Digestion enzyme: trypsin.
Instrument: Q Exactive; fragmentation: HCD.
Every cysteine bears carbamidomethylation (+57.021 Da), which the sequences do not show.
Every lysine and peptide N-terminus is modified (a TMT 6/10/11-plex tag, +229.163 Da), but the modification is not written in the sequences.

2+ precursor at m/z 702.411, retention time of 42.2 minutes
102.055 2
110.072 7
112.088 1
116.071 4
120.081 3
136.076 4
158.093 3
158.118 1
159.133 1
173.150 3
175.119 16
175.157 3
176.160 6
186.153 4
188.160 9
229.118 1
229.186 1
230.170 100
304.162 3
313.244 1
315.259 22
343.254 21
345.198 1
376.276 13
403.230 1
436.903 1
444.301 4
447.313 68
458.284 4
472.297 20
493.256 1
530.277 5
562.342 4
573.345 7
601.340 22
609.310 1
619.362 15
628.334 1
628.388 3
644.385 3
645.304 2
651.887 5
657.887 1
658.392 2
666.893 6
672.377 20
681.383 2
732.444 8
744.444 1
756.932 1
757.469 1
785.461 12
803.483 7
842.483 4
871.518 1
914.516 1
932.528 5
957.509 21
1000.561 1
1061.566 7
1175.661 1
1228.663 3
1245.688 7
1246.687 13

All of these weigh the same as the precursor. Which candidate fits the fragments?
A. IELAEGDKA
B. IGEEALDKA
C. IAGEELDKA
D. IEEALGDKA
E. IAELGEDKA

D: IEEALGDKA.

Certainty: 0.99
Identified fragments: 230.170 intact tag | 447.313 y2 | 601.340 b3 | 315.259 a1 | 957.509 b7 | 343.254 b1 | 472.297 b2 | 672.377 b4 | 619.362 y4 | 785.461 b5 | 732.444 y5 | 573.345 a3 | 803.483 y6 | 1061.566 y8 | 932.528 y7 | 842.483 b6 | 444.301 a2 | 562.342 y3 | 644.385 a4 | 102.055 imm. E | 757.469 a5 | 914.516 y7-H2O | 657.887 b8++